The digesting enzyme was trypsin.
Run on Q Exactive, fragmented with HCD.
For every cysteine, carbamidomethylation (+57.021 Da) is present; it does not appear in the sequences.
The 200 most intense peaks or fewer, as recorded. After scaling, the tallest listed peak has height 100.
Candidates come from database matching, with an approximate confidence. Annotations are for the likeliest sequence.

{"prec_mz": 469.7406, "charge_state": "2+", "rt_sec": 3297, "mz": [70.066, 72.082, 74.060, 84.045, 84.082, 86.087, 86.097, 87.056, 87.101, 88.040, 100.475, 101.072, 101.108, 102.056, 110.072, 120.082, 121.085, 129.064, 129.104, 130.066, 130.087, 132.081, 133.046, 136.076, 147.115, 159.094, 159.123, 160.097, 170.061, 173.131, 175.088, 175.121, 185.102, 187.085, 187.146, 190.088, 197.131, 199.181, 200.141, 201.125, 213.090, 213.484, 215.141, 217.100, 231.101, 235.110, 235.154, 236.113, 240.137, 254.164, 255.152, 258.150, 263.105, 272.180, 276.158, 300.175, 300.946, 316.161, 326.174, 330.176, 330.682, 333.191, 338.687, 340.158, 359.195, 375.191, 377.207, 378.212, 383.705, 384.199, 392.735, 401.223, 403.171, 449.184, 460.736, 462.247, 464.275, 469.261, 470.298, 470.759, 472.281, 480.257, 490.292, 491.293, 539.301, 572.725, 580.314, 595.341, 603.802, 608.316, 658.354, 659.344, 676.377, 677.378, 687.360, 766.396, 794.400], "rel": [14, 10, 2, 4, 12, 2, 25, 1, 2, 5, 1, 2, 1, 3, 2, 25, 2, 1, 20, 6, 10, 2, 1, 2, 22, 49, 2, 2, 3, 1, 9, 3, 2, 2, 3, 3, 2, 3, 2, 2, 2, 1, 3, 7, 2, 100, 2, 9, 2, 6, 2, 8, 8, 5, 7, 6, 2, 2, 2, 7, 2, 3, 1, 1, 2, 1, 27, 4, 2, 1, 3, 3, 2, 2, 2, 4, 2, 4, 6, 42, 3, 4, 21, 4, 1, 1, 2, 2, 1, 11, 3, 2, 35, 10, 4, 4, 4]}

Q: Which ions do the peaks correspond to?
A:
y1: 147.115
y2: 276.158
y3: 377.207
y4: 490.292
y5: 676.377
y5^2: 338.687
b2: 263.105
b3: 449.184
y1-H2O: 129.104
y1-NH3: 130.087
y2-H2O: 258.150
y3-H2O: 359.195
y4-H2O: 472.281
y5-NH3: 659.344
y5-NH3^2: 330.176
a1: 88.040
a2: 235.110
precursor-H2O^2: 460.736
int(LT-CO): 187.146
int(LT-H2O): 197.131
int(TE-H2O): 213.090
int(LT): 215.141
int(TE): 231.101
int(WL-CO): 272.180
int(WL): 300.175
int(WLT): 401.223
imm. T: 74.060
imm. E-H2O: 84.045
imm. K-NH3: 84.082
imm. L/I: 86.097
imm. K: 101.108
imm. E: 102.056
imm. F: 120.082
imm. W: 159.094
imm. L/I isotope: 87.101
imm. F isotope: 121.085
imm. W isotope: 160.097
a2 isotope: 236.113
y3 isotope: 378.212
y4 isotope: 491.293
y5 isotope: 677.378

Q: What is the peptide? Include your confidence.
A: DFWLTEK
Estimated probability: 98%
Alternative assignments: none